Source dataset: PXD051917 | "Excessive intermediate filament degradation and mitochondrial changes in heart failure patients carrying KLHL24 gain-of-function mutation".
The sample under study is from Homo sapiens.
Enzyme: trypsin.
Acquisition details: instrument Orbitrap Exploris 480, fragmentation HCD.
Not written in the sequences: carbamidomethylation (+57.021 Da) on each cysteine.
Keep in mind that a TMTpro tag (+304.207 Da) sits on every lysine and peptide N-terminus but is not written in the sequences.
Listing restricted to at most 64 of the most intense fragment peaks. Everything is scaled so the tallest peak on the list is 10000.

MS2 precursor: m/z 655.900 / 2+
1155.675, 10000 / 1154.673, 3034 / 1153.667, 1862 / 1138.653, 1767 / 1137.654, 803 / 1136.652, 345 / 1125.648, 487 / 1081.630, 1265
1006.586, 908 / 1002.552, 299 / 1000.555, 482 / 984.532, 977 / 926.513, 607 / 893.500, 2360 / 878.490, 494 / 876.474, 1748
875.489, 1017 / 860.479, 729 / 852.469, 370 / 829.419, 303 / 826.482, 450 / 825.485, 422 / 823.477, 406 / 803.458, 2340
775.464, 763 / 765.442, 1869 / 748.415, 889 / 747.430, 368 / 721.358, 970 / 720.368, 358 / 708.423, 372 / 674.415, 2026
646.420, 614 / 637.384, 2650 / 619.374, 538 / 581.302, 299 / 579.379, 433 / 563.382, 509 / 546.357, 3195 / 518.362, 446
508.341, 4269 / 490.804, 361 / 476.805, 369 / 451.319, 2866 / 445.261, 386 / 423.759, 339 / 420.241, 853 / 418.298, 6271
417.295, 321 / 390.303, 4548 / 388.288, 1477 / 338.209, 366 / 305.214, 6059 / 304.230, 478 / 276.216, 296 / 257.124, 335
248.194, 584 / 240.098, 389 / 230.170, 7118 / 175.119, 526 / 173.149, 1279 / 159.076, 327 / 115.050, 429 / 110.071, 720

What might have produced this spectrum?
#1 LQGADAK (high, 98%)

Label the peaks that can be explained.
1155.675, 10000 [none] / 1154.673, 3034 [none] / 1153.667, 1862 [none] / 1138.653, 1767 [none] / 1137.654, 803 [none] / 1136.652, 345 [none] / 1125.648, 487 [none] / 1081.630, 1265 [none]
1006.586, 908 [none] / 1002.552, 299 [none] / 1000.555, 482 [none] / 984.532, 977 [none] / 926.513, 607 [none] / 893.500, 2360 [y(6)] / 878.490, 494 [none] / 876.474, 1748 [y(6)-17]
875.489, 1017 [y(6)-18] / 860.479, 729 [b(6)] / 852.469, 370 [none] / 829.419, 303 [none] / 826.482, 450 [none] / 825.485, 422 [none] / 823.477, 406 [none] / 803.458, 2340 [none]
775.464, 763 [none] / 765.442, 1869 [y(5)] / 748.415, 889 [y(5)-17] / 747.430, 368 [y(5)-18] / 721.358, 970 [none] / 720.368, 358 [none] / 708.423, 372 [y(4)] / 674.415, 2026 [b(4)]
646.420, 614 [a(4)] / 637.384, 2650 [y(3)] / 619.374, 538 [y(3)-18] / 581.302, 299 [none] / 579.379, 433 [none] / 563.382, 509 [none] / 546.357, 3195 [b(2)] / 518.362, 446 [a(2)]
508.341, 4269 [none] / 490.804, 361 [none] / 476.805, 369 [none] / 451.319, 2866 [y(1)] / 445.261, 386 [none] / 423.759, 339 [none] / 420.241, 853 [none] / 418.298, 6271 [b(1)]
417.295, 321 [none] / 390.303, 4548 [a(1)] / 388.288, 1477 [none] / 338.209, 366 [none] / 305.214, 6059 [intact tag] / 304.230, 478 [none] / 276.216, 296 [none] / 257.124, 335 [internal QGA]
248.194, 584 [none] / 240.098, 389 [none] / 230.170, 7118 [none] / 175.119, 526 [none] / 173.149, 1279 [none] / 159.076, 327 [none] / 115.050, 429 [none] / 110.071, 720 [none]

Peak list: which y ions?
y1, y3, y4, y5 and y6.

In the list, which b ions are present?
b1, b2, b4 and b6.

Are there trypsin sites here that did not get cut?
No missed cleavages.

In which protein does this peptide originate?
Mitogen-activated protein kinase kinase kinase 15 (MAP3K15, Q6ZN16), residues 1250 to 1256.